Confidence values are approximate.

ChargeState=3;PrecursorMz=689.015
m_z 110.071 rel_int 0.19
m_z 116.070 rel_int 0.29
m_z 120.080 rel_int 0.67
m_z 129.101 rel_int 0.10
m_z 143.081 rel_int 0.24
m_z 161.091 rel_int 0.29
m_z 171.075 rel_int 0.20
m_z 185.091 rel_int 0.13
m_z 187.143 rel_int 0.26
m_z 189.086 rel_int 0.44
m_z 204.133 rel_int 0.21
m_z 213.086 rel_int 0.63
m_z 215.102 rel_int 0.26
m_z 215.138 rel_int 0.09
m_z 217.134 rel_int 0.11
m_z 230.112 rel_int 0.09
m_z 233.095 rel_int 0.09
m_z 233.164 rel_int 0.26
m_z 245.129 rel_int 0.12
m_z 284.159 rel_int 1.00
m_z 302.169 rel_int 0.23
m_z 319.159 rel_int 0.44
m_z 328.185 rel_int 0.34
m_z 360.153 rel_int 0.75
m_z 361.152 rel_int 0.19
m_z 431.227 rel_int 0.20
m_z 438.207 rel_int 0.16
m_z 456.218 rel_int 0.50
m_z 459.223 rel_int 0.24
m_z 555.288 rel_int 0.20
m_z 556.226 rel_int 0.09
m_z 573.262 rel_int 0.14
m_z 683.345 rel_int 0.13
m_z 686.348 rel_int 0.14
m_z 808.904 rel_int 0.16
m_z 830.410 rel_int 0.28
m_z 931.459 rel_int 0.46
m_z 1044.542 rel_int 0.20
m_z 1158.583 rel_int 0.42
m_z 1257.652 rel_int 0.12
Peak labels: 284.16 -> b_3-18; 360.15 -> internal FPD; 120.08 -> Imm-F; 213.09 -> internal PD; 456.22 -> y_4; 931.46 -> y_8; 319.16 -> y_3; 189.09 -> b_2; 1158.58 -> y_10; 161.09 -> a_2; 830.41 -> y_7; 187.14 -> internal TI-28; 459.22 -> internal PDFV; 302.17 -> b_3; 204.13 -> y_2; 555.29 -> y_5; 431.23 -> b_4-18; 1044.54 -> y_9; 171.08 -> b_2-18; 110.07 -> Imm-H; 808.90 -> y_14^2; 438.21 -> y_4-18; 686.35 -> internal PDFVNL; 573.26 -> internal PDFVN; 683.35 -> y_6; 185.09 -> internal PD-28; 1257.65 -> y_11; 245.13 -> internal FP; 217.13 -> internal FP-28; 129.10 -> y_1-18; 215.14 -> internal TI
Best candidate: STIFPDFVNLTFQVHN[Deamidated]GK
Match probability: 99%
Modifications: deamidation on N16
Calculated monoisotopic mass: 2064.0316 Da
Order not shown by the fragments: S1-T2, P5-F7, G17-K18

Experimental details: Digestion protease: trypsin. Fragmentation by HCD; spectra measured on Orbitrap Exploris 480.